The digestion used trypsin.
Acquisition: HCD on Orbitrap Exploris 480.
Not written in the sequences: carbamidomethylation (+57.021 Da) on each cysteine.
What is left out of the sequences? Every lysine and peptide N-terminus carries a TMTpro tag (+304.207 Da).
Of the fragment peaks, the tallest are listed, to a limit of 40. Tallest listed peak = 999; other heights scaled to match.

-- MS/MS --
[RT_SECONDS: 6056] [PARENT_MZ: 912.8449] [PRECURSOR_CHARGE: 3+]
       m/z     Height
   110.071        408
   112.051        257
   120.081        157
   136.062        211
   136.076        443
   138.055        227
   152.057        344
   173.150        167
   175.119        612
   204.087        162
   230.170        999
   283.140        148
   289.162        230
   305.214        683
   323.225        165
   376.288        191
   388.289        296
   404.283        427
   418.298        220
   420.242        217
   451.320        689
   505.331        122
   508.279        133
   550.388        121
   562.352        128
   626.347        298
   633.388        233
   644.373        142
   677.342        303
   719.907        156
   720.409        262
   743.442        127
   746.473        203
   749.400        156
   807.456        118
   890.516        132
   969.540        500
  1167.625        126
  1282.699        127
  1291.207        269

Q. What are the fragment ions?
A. whole tag (305.214), y1 (175.119), y8 (969.540), b1 (404.283), b4 (633.388), y2 (289.162), b5 (746.473), a1 (376.288), y5 (644.373), b3 (562.352), y6 (743.442), b2 (505.331)

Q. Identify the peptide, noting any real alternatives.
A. VTGAICVNSKEPEVLLENR
Posterior probability: 0.99